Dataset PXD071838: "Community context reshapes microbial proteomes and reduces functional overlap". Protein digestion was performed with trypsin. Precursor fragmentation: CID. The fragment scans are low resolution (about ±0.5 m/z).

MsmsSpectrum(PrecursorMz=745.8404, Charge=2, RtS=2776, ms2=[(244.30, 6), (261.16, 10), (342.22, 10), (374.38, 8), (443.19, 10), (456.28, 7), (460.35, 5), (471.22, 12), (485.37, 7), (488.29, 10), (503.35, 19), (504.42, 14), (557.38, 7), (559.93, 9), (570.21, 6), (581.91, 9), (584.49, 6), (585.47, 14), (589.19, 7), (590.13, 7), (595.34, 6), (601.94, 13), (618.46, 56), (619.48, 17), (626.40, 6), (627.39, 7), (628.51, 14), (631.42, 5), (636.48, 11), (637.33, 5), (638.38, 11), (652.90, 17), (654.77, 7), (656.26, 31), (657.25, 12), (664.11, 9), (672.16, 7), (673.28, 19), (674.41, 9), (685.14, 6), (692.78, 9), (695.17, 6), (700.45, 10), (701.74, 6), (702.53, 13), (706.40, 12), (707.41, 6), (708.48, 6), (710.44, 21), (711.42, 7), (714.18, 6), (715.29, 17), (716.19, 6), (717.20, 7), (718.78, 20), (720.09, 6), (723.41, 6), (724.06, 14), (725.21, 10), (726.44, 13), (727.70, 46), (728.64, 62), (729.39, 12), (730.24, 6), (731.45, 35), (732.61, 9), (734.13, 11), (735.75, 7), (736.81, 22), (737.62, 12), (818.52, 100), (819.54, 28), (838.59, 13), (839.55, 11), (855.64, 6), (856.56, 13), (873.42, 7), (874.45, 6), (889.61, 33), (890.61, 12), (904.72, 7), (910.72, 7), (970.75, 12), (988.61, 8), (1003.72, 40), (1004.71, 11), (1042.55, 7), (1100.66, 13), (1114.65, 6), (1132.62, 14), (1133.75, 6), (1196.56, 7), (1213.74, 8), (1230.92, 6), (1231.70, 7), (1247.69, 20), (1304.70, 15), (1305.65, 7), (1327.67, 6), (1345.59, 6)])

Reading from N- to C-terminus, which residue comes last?
That is lysine (K).

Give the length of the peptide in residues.
Number of residues: 13.

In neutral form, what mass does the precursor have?
By the relation M = (m/z − 1.00728) × 2, M is 1489.666 Da.

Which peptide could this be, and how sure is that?
WGDENASIDEINK [almost certain, 99%]

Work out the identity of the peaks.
[(818.52, "y7"), (618.46, "y5"), (1003.72, "y9"), (731.45, "y6"), (889.61, "y8"), (656.26, "b6-NH3"), (819.54, "y7 isotope"), (736.81, "precursor-H2O++"), (1247.69, "y11"), (503.35, "y4"), (673.28, "b6"), (652.90, "y12++"), (619.48, "y5 isotope"), (1304.70, "y12"), (1132.62, "y10"), (890.61, "y8 isotope"), (657.25, "b6-NH3 isotope"), (1004.71, "y9 isotope"), (261.16, "y2"), (488.29, "b4"), (674.41, "b6 isotope"), (732.61, "y6 isotope"), (988.61, "b9"), (374.38, "y3"), (1305.65, "y12 isotope"), (485.37, "y4-H2O"), (873.42, "b8"), (1114.65, "y10-H2O"), (1327.67, "b12-NH3"), (1133.75, "y10 isotope"), (460.35, "a4")]